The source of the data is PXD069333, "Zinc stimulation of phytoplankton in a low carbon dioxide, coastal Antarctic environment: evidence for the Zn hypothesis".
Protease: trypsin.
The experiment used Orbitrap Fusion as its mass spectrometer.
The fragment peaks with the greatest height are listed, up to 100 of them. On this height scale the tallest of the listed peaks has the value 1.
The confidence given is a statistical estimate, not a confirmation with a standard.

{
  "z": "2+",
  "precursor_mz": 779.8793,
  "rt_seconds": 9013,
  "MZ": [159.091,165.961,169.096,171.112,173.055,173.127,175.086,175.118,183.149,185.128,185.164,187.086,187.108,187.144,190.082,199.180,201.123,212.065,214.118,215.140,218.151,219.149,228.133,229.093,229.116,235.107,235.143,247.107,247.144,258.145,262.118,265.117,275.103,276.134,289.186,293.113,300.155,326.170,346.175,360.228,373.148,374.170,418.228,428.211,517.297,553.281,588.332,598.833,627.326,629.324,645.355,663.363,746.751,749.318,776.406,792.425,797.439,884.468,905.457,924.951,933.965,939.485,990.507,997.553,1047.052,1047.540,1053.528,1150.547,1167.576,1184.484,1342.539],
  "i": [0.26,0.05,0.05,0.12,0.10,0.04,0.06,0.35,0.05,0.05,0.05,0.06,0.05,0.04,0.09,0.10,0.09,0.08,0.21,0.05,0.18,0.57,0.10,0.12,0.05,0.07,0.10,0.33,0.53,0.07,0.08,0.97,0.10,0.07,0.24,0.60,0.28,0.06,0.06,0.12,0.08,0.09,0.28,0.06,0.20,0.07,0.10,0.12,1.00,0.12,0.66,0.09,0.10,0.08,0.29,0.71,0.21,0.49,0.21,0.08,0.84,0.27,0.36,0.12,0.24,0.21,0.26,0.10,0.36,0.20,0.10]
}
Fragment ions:
218.15: y(2)
289.19: y(3)
418.23: y(4)
517.30: y(5)
588.33: y(6)
645.36: y(7)
792.43: y(8)
939.49: y(9)
1053.53: y(10)
1167.58: y(11)
293.11: b(2)
201.12: y(2)-NH3
1150.55: y(11)-NH3
275.10: b(2)-H2O
374.17: b(3)-H2O
749.32: b(6)-H2O
265.12: a(2)
228.13: internal GAV
276.13: internal FGA
300.16: internal AVE
Proposed peptides: {"EYVNNFFGAVEAAK": "firm"}
Elemental formula: C72H103N17O22
Calculated monoisotopic mass: 1557.7464 Da
Error: -1.5 ppm
Matched intensity: 39%
Neutral mass: 1557.744 Da
Residues whose order the peaks leave open: E1-Y2, A13-K14